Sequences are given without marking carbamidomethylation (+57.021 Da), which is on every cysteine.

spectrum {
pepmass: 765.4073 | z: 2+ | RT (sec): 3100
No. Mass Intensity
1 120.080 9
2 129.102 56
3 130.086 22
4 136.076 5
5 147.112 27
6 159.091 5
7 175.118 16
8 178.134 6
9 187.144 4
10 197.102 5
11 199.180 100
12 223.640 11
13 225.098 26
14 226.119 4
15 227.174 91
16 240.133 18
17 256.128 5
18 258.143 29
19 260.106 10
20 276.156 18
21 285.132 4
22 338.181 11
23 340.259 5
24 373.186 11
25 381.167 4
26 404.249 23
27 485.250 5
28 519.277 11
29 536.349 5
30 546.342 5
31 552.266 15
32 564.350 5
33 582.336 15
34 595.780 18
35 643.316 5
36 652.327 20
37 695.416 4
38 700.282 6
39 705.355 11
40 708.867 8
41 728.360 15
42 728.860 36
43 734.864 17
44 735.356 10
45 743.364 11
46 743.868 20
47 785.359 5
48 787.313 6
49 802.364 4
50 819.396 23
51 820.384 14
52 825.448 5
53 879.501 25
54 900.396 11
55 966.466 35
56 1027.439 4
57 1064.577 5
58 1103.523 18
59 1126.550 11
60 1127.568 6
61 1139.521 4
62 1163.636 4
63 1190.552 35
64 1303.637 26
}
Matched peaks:
ion	m/z
y1 +K	147.112
y2 +E	276.156
y3 +K	404.249
y4 +D	519.277
y5 +W	705.355
y6 +N	819.396
y7 +F	966.466
y8 +H	1103.523
y8++	552.266
y9 +S	1190.552
y9++	595.780
y10 +L	1303.637
y10++	652.327
y11++ +L	708.867
b2 +IL	227.174
b3 +L	340.259
b5 +SH	564.350
b7 +FN	825.448
b9 +WD	1126.550
y1-H2O	129.102
y1-NH3	130.086
y2-H2O	258.143
y6-NH3	802.364
y10-H2O++	643.316
b5-H2O	546.342
a2	199.180
SH-CO internal	197.102
SH internal	225.098
HF internal	285.132
LSH internal	338.181
LSHF internal	485.250
imm(F)	120.080
imm(W)	159.091
Leading candidate: ILLSHFNWDKEK
Conf.: secure
Modifications: none
Theoretical neutral mass: 1528.8038 Da
Share of listed intensity explained: 69%
Cleavages seen: 11 of 11
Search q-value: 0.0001
Protein's organism: Mus musculus
Observed mass: 1528.800 Da

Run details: In terms of species, the sample is from Mus musculus. Sample details: material: male germ cells; fraction: fraction 5. The digesting enzyme was trypsin. Instrument = Q Exactive HF; fragmentation = HCD.